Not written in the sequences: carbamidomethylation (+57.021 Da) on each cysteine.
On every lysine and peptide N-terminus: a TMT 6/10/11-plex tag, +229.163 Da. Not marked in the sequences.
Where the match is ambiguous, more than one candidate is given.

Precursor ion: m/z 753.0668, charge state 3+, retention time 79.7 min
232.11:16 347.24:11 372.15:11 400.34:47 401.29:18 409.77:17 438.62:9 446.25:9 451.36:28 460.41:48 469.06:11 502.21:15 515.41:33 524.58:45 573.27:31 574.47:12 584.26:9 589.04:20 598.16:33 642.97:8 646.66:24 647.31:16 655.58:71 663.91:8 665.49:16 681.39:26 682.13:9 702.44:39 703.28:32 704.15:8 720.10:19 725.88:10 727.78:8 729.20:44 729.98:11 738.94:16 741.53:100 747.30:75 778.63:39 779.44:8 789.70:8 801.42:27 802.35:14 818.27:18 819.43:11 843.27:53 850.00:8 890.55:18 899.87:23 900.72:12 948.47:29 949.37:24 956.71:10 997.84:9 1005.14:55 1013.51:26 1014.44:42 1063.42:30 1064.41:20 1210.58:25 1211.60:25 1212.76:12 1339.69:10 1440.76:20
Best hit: GLPPSHTQFDFVELLDGR
Confidence in the match: 0.99
Modifications: only the fixed ones
Molecular formula: C100[13C]4H158N25[15N]O30
Monoisotopic mass: 2256.1742 Da
Error: +1.9 ppm
Share of listed intensity explained: 56%
Bond coverage: 12 of 17
Taxon: Homo sapiens
Observed mass: 2256.179 Da
Ion assignments:
232.11 16 y2+
347.24 11 y3+
372.15 11 ?
400.34 47 b2+
401.29 18 b2+ M+1
409.77 17 b6++
438.62 9 ?
446.25 9 ?
451.36 28 ?
460.41 48 b7++ or y4+
469.06 11 ?
502.21 15 ?
515.41 33 ?
524.58 45 b8++
573.27 31 y5+
574.47 12 y5+ M+1
584.26 9 ?
589.04 20 b9-H2O++
598.16 33 b9++
642.97 8 ?
646.66 24 ?
647.31 16 ?
655.58 71 b10++
663.91 8 ?
665.49 16 ?
681.39 26 b5+
682.13 9 ?
702.44 39 y6+
703.28 32 ?
704.15 8 ?
720.10 19 ?
725.88 10 ?
727.78 8 ?
729.20 44 b11++
729.98 11 ?
738.94 16 ?
741.53 100 ?
747.30 75 precursor-H2O+++
778.63 39 b12++
779.44 8 ?
789.70 8 ?
801.42 27 y7+
802.35 14 y7+ M+1
818.27 18 ?
819.43 11 ?
843.27 53 b13++
850.00 8 ?
890.55 18 b14-H2O++
899.87 23 b14++
900.72 12 ?
948.47 29 y8+
949.37 24 ?
956.71 10 ?
997.84 9 ?
1005.14 55 ?
1013.51 26 b16++
1014.44 42 ?
1063.42 30 y9+
1064.41 20 y9+ M+1
1210.58 25 y10+
1211.60 25 ?
1212.76 12 ?
1339.69 10 ?
1440.76 20 ?

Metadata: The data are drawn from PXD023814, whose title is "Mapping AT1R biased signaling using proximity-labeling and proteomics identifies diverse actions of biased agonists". The specimen is from Homo sapiens. The study maps proteins near the angiotensin II type 1 receptor (AT1R) after stimulation with six ligands of different bias (full agonist, partial agonist, G protein-biased and beta-arrestin-biased agonists) at 90 s, 10 min and 60 min, using APEX peroxidase proximity labeling in receptor-overexpressing cells. Biotinylated proteins were enriched and quantified by multiplexed TMT proteomics, with four independent experiments per time point. The sample: material: cells (streptavidin-enriched proximity-labeled proteins); genotype: doxycycline-inducible AT1R-APEX overexpression; extract: biotin-streptavidin enrichment; method: TMT multiplexed labeling, Orbitrap. Proteins were subjected to digestion with trypsin. For these spectra the fragmentation method was CID. Fragment masses are of low resolution, good to about 0.5 m/z.